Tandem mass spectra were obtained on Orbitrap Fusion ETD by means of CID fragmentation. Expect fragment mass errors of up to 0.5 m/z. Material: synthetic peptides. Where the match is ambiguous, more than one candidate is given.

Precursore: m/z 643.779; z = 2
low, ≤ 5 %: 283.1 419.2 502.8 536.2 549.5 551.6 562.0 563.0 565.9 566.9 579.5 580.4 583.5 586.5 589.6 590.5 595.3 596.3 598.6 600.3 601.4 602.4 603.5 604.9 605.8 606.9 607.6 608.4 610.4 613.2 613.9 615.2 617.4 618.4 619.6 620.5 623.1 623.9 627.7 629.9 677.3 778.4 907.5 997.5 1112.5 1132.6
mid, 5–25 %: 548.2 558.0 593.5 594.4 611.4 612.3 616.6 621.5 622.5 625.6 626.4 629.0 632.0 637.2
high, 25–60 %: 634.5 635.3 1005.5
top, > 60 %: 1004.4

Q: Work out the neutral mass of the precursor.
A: First m/z − 1.00728, then × 2: 1285.543 Da.

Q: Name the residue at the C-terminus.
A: R (arginine).

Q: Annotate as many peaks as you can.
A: 419.2: y3 +EDR; 548.2: y4 +E; 677.3: y5 +E; 778.4: y6 +T; 1004.4: y8 +PE; 283.1: b3 +GPQ; 610.4: b6 +PET; 997.5: b9 +EEE; 1112.5: b10 +D; 558.0: y9-H2O(2+); 634.5: parent-H2O(2+); 1005.5: y8 M+1

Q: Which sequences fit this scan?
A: GPQPETEEEDR (almost certain)

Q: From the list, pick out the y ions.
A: y3, y4, y5, y6 and y8.